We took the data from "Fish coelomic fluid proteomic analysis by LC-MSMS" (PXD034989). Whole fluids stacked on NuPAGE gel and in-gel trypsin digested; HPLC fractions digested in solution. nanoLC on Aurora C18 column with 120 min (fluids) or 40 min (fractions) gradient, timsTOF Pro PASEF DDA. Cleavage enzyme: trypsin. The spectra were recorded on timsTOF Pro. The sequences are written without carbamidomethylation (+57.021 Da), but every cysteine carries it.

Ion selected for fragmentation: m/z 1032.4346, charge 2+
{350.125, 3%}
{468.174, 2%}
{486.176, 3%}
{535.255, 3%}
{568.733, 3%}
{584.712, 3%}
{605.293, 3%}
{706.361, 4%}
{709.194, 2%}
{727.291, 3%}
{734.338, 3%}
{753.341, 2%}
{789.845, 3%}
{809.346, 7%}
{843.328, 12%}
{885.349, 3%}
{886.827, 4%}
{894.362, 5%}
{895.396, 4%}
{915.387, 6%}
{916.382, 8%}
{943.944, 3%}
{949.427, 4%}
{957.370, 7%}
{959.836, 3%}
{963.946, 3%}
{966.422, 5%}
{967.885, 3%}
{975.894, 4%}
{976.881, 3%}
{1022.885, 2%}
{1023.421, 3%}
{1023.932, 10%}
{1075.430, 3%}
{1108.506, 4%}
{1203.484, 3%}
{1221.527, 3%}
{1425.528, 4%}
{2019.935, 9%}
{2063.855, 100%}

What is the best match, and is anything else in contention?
{"LYQEAEQSGTNPCHVDTD": "high"}

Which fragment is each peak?
m/z 350.13: y3
m/z 605.29: b5
m/z 734.34: b6
m/z 843.33: y7
m/z 885.35: y16-H2O++
m/z 894.36: y16++
m/z 915.39: b16++
m/z 949.43: b8
m/z 957.37: y8
m/z 975.89: y17++
m/z 1023.42: precursor-H2O++
m/z 1023.93: precursor-NH3++
m/z 1221.53: b11
m/z 2063.86: precursor

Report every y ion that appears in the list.
y3, y7, y8, y16 and y17.